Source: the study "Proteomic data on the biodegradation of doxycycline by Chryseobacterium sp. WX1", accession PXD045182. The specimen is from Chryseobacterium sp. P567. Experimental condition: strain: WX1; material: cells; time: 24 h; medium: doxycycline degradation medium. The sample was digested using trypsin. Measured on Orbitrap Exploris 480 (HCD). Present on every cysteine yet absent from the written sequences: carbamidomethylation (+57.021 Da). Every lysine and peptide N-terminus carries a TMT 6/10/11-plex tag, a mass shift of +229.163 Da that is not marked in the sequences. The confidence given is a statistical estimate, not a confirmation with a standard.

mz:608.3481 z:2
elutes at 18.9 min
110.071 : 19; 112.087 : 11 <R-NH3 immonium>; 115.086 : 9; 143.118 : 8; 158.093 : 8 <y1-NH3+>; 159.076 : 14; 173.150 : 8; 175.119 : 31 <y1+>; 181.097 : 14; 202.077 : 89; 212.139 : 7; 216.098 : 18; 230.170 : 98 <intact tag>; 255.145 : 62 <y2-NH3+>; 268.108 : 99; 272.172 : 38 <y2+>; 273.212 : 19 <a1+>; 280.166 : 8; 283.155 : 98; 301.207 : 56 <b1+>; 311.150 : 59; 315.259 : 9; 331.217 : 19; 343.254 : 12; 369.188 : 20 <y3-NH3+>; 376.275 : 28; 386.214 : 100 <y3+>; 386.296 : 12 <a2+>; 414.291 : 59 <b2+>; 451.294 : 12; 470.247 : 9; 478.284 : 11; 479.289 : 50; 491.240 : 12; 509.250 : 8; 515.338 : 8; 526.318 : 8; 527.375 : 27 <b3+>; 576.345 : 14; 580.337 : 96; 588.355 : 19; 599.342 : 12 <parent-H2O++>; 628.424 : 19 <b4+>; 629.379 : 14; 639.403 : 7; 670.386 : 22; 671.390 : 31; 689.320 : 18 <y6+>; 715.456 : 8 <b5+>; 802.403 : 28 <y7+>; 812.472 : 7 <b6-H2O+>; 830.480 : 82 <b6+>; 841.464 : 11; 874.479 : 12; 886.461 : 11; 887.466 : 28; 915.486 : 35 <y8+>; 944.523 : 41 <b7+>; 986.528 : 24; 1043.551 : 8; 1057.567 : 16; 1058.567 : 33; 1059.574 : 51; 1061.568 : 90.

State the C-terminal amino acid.
Arginine (R)

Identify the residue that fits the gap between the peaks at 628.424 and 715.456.
Delta = 87.032; match: serine (S) (residue mass 87.032).

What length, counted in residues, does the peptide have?
9 residues long.

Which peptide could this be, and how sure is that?
  AIITSDNPR - 0.99

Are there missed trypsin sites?
Missed sites: 0.

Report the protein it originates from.
UDP-N-acetylmuramoyl-L-alanyl-D-glutamate--2,6-diaminopimelate ligase (murE, A0AAD0YXU3, Chryseobacterium indologenes), residues 397 to 405 (other genes whose proteins hold it: 1).